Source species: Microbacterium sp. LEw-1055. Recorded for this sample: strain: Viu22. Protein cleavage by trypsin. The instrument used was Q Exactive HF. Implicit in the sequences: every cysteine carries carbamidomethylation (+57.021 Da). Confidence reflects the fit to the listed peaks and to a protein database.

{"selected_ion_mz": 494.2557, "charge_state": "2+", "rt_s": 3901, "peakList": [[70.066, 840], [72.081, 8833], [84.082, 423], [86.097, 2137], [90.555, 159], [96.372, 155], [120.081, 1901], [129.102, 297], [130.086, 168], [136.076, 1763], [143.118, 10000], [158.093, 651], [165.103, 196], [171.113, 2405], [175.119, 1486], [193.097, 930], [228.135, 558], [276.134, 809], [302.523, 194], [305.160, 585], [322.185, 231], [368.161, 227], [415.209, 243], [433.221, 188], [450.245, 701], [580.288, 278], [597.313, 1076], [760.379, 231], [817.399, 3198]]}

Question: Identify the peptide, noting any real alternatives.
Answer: AVGYFQFR, 99%

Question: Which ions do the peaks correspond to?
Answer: imm. V 72.08 | imm. F 120.08 | imm. Y 136.08 | a(2) 143.12 | y(1)-NH3 158.09 | b(2) 171.11 | y(1) 175.12 | b(3) 228.14 | internal FQ 276.13 | y(2)-NH3 305.16 | y(2) 322.19 | internal GYF 368.16 | y(3)-NH3 433.22 | y(3) 450.25 | y(4)-NH3 580.29 | y(4) 597.31 | y(5) 760.38 | y(6) 817.40

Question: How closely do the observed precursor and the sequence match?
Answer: The calculated value is m/z 494.2560, and the resulting error is -0.6 ppm.